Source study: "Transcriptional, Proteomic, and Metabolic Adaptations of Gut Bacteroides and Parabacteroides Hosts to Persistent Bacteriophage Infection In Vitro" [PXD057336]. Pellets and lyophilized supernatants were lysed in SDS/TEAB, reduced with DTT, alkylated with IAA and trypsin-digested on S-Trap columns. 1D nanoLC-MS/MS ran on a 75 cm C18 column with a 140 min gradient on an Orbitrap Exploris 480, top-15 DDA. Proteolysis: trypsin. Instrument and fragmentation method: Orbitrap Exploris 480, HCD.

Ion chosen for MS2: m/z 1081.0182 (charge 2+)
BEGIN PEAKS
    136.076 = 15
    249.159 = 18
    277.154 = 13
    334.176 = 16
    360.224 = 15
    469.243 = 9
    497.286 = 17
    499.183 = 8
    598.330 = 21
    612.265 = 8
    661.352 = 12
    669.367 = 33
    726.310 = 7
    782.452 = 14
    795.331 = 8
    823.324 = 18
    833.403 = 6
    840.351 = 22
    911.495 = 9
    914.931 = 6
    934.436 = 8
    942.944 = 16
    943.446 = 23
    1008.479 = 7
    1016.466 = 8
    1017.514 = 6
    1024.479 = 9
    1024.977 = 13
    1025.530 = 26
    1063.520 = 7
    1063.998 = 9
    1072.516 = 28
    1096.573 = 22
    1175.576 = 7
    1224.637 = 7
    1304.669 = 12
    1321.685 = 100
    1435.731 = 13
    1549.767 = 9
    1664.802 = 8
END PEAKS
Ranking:
- IYGYDNNPQANEIATHNVK | almost certain, 99%
PTMs: none | Chemical formula: C94H141N27O32 | Share of listed intensity explained: 83% | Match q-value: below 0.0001 | Measured neutral mass: 2160.022 Da | Stretches of unproven order: N17-K19
Interpreted peaks: imm. Y (136.076); a2 (249.159); b2 (277.154); b3 (334.176); y3 (360.224); y4 (497.286); internal-YGYD (499.183); y5 (598.330); b5 (612.265); y12²⁺ (661.352); y6 (669.367); b6 (726.310); y7 (782.452); b7-NH3 (823.324); b7 (840.351); y8 (911.495); y17-NH3²⁺ (934.436); y17²⁺ (942.944); y17²⁺ isotope (943.446); y18²⁺ (1024.479); y18²⁺ isotope (1024.977); y9 (1025.530); y10 (1096.573); y11 (1224.637); y12-NH3 (1304.669); y12 (1321.685); y13 (1435.731); y14 (1549.767); y15 (1664.802)